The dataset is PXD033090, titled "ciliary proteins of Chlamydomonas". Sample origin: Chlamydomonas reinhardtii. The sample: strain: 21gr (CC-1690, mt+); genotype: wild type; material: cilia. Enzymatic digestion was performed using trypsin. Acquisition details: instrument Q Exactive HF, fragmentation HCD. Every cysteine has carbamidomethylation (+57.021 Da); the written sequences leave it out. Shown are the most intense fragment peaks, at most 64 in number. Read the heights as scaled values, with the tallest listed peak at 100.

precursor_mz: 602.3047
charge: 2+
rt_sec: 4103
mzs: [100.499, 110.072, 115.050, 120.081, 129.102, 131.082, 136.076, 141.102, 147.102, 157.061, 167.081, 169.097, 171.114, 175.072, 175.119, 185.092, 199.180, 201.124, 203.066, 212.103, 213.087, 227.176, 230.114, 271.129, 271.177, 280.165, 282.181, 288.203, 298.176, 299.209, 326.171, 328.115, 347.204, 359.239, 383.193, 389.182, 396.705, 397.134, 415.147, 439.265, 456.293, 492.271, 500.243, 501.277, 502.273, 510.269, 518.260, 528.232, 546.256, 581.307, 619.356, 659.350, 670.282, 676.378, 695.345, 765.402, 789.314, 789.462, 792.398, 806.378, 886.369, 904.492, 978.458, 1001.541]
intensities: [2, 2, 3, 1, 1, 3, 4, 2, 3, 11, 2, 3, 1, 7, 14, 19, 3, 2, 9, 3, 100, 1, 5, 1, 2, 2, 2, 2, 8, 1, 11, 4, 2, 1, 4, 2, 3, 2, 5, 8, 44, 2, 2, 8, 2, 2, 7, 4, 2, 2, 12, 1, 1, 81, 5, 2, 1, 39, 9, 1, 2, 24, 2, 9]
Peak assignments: 175.12: y1 | 288.20: y2 | 359.24: y3 | 456.29: y4 | 619.36: y5 | 676.38: y6 | 789.46: y7 | 904.49: y8 | 1001.54: y9 | 501.28: y9 2+ | 203.07: b2 | 415.15: b4 | 528.23: b5 | 271.18: y2-NH3 | 439.27: y4-NH3 | 659.35: y6-NH3 | 492.27: y9-H2O 2+ | 397.13: b4-H2O | 175.07: a2 | 141.10: internal PA-CO | 169.10: internal PA | 171.11: internal IG | 185.09: internal DP-CO | 213.09: internal DP | 282.18: internal PAI | 326.17: internal PDI | 328.12: internal DPD | 383.19: internal PDIG | 389.18: internal GYPA | 546.26: internal PDIGY | 136.08: imm(Y)
Shortlist:
* SDPDIGYPAIR [high]
Modified residues: none
Molecular formula: C53H82N14O18
Precursor mass error: +1.4 ppm
Backbone bonds with an ion: 9 of 10
Protein: Flagellar associated protein (CHLRE_14g614850v5, A0A2K3CXH6)
Taxon: Chlamydomonas reinhardtii
Order not fixed by the main ion series: S1-D2